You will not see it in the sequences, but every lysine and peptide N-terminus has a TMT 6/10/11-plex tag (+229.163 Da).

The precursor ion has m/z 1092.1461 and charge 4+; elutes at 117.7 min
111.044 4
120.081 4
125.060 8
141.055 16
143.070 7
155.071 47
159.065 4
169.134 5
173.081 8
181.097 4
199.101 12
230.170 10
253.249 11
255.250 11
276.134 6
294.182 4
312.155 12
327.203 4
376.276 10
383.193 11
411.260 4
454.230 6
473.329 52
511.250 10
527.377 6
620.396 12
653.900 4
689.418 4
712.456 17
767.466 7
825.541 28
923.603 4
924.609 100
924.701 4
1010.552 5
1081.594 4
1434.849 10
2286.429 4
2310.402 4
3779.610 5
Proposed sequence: LLAGQLVPVDAAGLALSTFQVVLVPTIVGVLANEFFPK (fairly high)
Molecular formula: C202[13C]8H340N44[15N]2O53
Precursor mass error: +0.5 ppm
Share of listed intensity explained: 65%
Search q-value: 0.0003
Protein match: Sodium/pyruvate cotransporter bass2 (KIW84_041444, A0A9D5ALA9)
Precursor neutral mass: 4364.555 Da
Stretches of unproven order: L1-A3, G4-Q5, P8-G13, L14-L31, N33-E34
What each peak is: 376.276 y1, 473.329 y2, 620.396 y3, 767.466 y4, 1010.552 y6, 1081.594 y7, 527.377 b3, 712.456 b5, 825.541 b6, 924.609 b7, 1434.849 b13, 276.134 internal FQ, 312.155 internal PVD, 327.203 internal QVV, 383.193 internal PVDA, 411.260 internal LVPT, 454.230 internal PVDAA, 511.250 internal PVDAAG, 120.081 immonium F, 230.170 whole tag

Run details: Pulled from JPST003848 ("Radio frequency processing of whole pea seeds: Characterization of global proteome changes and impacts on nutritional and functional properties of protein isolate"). Organism: Lathyrus oleraceus subsp. oleraceus. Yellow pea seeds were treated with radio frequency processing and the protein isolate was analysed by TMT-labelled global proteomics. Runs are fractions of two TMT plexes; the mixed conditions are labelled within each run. Sample details: material: seed protein isolate. The digest was prepared with trypsin. Mass spectrometer: Q Exactive.